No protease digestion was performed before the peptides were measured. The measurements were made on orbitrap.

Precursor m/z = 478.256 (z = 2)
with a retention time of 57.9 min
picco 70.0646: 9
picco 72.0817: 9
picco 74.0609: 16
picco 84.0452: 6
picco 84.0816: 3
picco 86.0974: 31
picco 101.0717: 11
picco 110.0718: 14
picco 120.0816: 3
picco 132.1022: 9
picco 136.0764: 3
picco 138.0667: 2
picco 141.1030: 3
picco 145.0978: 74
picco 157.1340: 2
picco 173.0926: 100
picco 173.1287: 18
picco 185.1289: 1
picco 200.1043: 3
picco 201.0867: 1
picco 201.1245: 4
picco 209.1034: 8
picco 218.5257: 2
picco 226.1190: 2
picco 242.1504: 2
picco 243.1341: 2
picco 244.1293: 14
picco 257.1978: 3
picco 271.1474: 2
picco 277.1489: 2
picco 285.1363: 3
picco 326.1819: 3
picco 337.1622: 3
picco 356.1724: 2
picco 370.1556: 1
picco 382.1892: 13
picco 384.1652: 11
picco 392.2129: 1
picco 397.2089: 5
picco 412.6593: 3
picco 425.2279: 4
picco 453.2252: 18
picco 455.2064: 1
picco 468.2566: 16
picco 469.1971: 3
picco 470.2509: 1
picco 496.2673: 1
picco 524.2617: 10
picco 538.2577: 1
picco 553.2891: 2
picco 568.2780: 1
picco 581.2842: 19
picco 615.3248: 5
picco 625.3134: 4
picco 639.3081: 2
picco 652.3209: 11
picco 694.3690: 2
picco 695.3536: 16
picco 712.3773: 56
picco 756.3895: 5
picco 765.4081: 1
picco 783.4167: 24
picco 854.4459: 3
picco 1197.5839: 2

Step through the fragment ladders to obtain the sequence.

The precursor appears at m/z 478.256 with charge 2+; its neutral mass is 954.497 Da.

y ladder, starting at 19.018 for water plus a proton, read from the C-terminus:
y1 132.1022: +113.0844 = L/I
y ion 468.2566: +336.1544 = a gap of unknown composition
y ion 615.3248: +147.0682 = F
y ion 712.3773: +97.0525 = P
y ion 783.4167: +71.0394 = A
y ion 854.4459: +71.0292 = A
Mass difference, last y ion to MH+: 101.06 = T

b ladder (N-terminus first), start = proton (1.007):
b2 173.0926: +172.0853 = perhaps A + T (order unknown)
b3 244.1293: +71.0367 = A
b ion 625.3134: +381.1841 = a gap of unknown composition
Spacing between the final b ion and MH+ minus water: 312.18 = a gap of unknown composition

From b 625.3134, y 468.2566 and the neutral mass: 137.06 = H
From b 625.3134, y 132.1022 and the neutral mass: 199.10 = perhaps A + Q (order unknown)

The steps fix TAAPFH[gap 199.10]L, where a mass stands for residues that they leave open. L is written for L/I.

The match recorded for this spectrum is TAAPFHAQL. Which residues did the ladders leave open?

199.10: AQ, 199.096 by calculation
Total: 954.492 Da calculated, 954.497 Da from the precursor.

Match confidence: high
Assigned peaks: 132.1022 is y1; 468.2566 is y4; 615.3248 is y5; 712.3773 is y6; 783.4167 is y7; 392.2129 is y7 2+; 854.4459 is y8; 173.0926 is b2; 244.1293 is b3; 625.3134 is b6; 242.1504 is y2-H2O; 243.1341 is y2-NH3; 695.3536 is y6-NH3; 226.1190 is b3-H2O; 74.0609 is a1; 145.0978 is a2; 200.1043 is int. AQ; 209.1034 is int. HA; 285.1363 is int. FH; 337.1622 is int. HAQ; 356.1724 is int. FHA; 382.1892 is int. PFH; 453.2252 is int. APFH; 581.2842 is int. PFHAQ; 70.0646 is Imm-P; 84.0452 is Imm-Q-NH3; 86.0974 is Imm-L/I; 101.0717 is Imm-Q; 110.0718 is Imm-H; 120.0816 is Imm-F